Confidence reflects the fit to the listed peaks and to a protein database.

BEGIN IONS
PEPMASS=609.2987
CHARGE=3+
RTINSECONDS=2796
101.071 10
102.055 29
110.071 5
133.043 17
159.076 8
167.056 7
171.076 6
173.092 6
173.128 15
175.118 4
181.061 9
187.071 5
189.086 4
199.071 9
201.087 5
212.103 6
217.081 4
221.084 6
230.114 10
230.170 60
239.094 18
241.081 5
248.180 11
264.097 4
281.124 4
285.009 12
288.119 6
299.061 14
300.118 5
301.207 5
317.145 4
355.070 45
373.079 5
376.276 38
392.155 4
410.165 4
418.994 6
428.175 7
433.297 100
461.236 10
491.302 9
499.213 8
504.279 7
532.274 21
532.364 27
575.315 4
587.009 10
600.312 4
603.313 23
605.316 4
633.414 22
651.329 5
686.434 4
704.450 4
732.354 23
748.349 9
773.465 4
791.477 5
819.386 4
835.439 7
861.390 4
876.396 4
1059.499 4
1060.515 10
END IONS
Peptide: ESTQAATGEC(+57.02)SATVGK(+229.16) (0.90)
Modified residues: carbamidomethylation on C10 and a TMT 6/10/11-plex tag on K16; Elemental formula: C70[13C]4H125N20[15N]O30S; Monoisotopic mass: 1824.8726 Da; Mass error: +0.9 ppm; Bond coverage: 7 of 15; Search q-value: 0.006; Order not fixed by the main ion series: E1-S2, T3-C10
Assigned peaks: y2 = 433.30; tag ion = 230.17; y1 = 376.28; a1 = 102.06; y3 = 532.36; y4 = 633.41; immonium C(cam) = 133.04; immonium Q = 101.07; int. ATG = 230.11; b2-H2O = 199.07; b5-H2O = 499.21; b4-H2O = 428.18; int. ATG-H2O = 212.10; int. TGE = 288.12; b3-H2O = 300.12; y6 = 791.48; b2 = 217.08; int. STQ = 317.15; y5-H2O = 686.43; y6-H2O = 773.47; y5 = 704.45; a2 = 189.09

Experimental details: Source species: Canis lupus familiaris. Sample details: material: cerebrospinal fluid; multiplexed groups: intervertebral disc herniation and healthy control, with pooled internal standard. Proteins were digested with trypsin. Instrument of acquisition: Q Exactive Plus.